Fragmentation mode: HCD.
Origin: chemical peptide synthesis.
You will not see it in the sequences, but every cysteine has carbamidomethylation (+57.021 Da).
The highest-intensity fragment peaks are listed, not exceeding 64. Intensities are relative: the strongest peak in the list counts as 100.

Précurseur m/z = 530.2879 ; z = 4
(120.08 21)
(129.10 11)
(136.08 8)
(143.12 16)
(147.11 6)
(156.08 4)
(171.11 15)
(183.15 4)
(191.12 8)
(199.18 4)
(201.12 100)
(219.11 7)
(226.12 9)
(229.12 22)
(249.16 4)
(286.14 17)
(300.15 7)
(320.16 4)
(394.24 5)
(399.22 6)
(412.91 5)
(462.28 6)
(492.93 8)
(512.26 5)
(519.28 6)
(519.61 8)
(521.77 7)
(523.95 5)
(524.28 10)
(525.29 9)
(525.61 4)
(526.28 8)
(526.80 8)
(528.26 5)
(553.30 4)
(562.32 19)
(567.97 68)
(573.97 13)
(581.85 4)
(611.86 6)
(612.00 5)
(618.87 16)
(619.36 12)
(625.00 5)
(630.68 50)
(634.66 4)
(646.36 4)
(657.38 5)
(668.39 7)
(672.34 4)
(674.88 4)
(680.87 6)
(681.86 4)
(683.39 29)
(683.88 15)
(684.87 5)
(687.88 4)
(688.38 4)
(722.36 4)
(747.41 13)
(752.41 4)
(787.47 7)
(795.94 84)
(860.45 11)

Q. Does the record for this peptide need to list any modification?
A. Nope.

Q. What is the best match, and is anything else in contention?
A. DLGLEPQELAEHGVRIVSR
P(correct): 99%

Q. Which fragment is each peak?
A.
* 143.12 = int. LG-CO
* 171.11 = int. LG
* 201.12 = a2
* 226.12 = int. PQ
* 229.12 = b2
* 286.14 = b3
* 300.15 = int. GLE
* 399.22 = b4
* 412.91 = y11³⁺
* 462.28 = y8²⁺
* 526.80 = y9²⁺
* 528.26 = b5
* 562.32 = y10²⁺
* 573.97 = y15³⁺
* 618.87 = y11²⁺
* 630.68 = y17³⁺
* 683.39 = y12²⁺
* 747.41 = y13²⁺
* 795.94 = y14²⁺
* 860.45 = y15²⁺

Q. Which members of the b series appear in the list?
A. b2, b3, b4 and b5.

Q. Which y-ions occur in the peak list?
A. y8, y9, y10, y11, y12, y13, y14, y15 and y17.

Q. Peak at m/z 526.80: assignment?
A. Identity of m/z 526.80: y9²⁺ - the last 9 residues (EHGVRIVSR), charge 2+.

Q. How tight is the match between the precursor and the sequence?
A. Since the calculated m/z is 530.2880, the error works out to -0.2 ppm.